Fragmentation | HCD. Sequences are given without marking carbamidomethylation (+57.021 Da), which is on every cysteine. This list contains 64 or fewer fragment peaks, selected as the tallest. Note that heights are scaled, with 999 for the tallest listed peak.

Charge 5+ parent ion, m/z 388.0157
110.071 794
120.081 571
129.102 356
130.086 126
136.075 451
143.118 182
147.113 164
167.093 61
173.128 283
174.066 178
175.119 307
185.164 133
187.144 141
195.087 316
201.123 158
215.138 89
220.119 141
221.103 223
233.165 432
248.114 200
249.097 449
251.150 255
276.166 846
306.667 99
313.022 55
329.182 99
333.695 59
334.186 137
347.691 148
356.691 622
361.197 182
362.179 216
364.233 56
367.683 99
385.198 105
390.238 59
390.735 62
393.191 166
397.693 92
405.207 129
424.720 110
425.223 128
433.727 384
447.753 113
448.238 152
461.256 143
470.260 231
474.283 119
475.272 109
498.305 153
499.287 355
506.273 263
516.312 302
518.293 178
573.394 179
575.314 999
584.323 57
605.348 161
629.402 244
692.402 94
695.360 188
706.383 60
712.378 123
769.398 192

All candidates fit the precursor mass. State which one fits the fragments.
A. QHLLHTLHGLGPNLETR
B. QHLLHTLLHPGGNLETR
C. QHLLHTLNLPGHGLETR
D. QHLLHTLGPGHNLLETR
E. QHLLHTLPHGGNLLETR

C, which is QHLLHTLNLPGHGLETR. Matching the b and y ions to the spectrum gives 4 for A, 4 for B, 10 for C, 6 for D and 4 for E.

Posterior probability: 0.99
Fragment annotation: 175.12 y1, 276.17 y2, 405.21 y3, 518.29 y4, 575.31 y5, 712.38 y6, 356.69 y6²⁺, 769.40 y7, 385.20 y7²⁺, 433.73 y8²⁺, 424.72 y8-H2O²⁺, 248.11 b2-H2O, 249.10 b2-NH3, 361.20 b3-H2O, 362.18 b3-NH3, 474.28 b4-H2O, 475.27 b4-NH3, 306.67 b5-NH3²⁺, 470.26 b8-H2O²⁺, 167.09 GH-CO internal, 187.14 TL-CO internal, 195.09 GH internal, 215.14 TL internal, 251.15 HL internal, 329.18 TLN internal, 364.23 HLL internal, 110.07 immonium H